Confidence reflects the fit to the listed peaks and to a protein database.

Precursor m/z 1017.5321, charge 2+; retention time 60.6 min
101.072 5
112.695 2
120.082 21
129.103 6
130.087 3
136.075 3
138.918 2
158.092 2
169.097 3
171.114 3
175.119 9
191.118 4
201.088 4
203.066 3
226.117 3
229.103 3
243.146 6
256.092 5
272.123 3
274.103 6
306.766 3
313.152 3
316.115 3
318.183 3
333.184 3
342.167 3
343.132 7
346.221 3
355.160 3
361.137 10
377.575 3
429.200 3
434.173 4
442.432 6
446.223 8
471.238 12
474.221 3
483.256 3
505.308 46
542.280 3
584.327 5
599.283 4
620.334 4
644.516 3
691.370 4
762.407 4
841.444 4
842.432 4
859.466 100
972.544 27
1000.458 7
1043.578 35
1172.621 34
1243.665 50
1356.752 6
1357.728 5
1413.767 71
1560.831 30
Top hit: ASDSLFGLAEALPAADKTTR
Match confidence: 99%
Modified residues: none
Molecular formula: C88H144N24O31
Mass error: +3.3 ppm
Explained intensity: 82%
Cleavages seen: 15 of 19
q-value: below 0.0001
Source protein: Uncharacterized protein (FUT82_14265, A0A0B7GWS4)
Position in protein: 123-142
Residues whose order the peaks leave open: A1-D3, K17-T19
Peak labels:
101.072 5 n/a
112.695 2 n/a
120.082 21 imm F
129.103 6 n/a
130.087 3 n/a
136.075 3 n/a
138.918 2 n/a
158.092 2 y1-NH3
169.097 3 internal PA
171.114 3 internal GL
175.119 9 y1
191.118 4 n/a
201.088 4 internal AE
203.066 3 internal SD
226.117 3 n/a
229.103 3 n/a
243.146 6 n/a
256.092 5 b3-H2O
272.123 3 internal AEA
274.103 6 b3
306.766 3 n/a
313.152 3 n/a
316.115 3 n/a
318.183 3 internal LFG
333.184 3 n/a
342.167 3 n/a
343.132 7 n/a
346.221 3 n/a
355.160 3 internal PAAD
361.137 10 b4
377.575 3 n/a
429.200 3 n/a
434.173 4 n/a
442.432 6 n/a
446.223 8 a5
471.238 12 n/a
474.221 3 b5
483.256 3 internal PAADK
505.308 46 y4
542.280 3 n/a
584.327 5 n/a
599.283 4 n/a
620.334 4 y5
644.516 3 n/a
691.370 4 y6
762.407 4 y7
841.444 4 y8-H2O
842.432 4 y8-NH3
859.466 100 y8
972.544 27 y9
1000.458 7 n/a
1043.578 35 y10
1172.621 34 y11
1243.665 50 y12
1356.752 6 y13
1357.728 5 n/a
1413.767 71 y14
1560.831 30 y15

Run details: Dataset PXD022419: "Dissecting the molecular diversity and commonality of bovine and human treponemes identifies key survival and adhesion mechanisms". Experimental condition: material: cell pellet. The proteins underwent trypsin digestion. Tandem mass spectra were obtained on Q Exactive.